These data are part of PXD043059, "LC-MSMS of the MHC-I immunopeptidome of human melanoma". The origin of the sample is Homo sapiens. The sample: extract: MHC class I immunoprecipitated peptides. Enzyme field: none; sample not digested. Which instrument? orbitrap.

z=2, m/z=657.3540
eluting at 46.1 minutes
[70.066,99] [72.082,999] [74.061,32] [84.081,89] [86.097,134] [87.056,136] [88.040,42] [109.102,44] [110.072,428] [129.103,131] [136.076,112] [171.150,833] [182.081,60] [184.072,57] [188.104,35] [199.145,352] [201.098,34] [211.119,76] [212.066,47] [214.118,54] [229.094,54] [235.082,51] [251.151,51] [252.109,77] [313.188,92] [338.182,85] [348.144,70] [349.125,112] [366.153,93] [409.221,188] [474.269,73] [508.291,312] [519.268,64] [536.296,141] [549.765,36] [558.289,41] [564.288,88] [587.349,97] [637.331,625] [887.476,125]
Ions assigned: y1 +Y at 182.081, y2 +R at 338.182, y3 +A at 409.221, y4 +V at 508.291, y5 +E at 637.331, y7 +HL at 887.476, y9 2+ +NN at 558.289, b2 +VV at 199.145, b3 +N at 313.188, b5 +NH at 564.288, y9-NH3 2+ at 549.765, a2 at 171.150, a5 at 536.296, internal-NN-CO at 201.098, internal-VN at 214.118, internal-NN at 229.094, internal-HL at 251.151, internal-NH at 252.109, internal-NNH at 366.153, Imm-V at 72.082, Imm-L/I at 86.097, Imm-N at 87.056, Imm-H at 110.072, Imm-Y at 136.076
Shortlist:
1. VVNNHLEVARY (very high)
Modifications: none; Molecular formula: C58H92N18O17; Calculated monoisotopic mass: 1312.6888 Da; Precursor error: +3.5 ppm; Share of listed intensity explained: 82%; Cleavages seen: 9 of 10; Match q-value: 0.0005; From protein: Histone-lysine N-methyltransferase EHMT2 (EHMT2, Q96KQ7); Position in protein: 726-736; Taxon: Homo sapiens; Order not fixed by the main ion series: none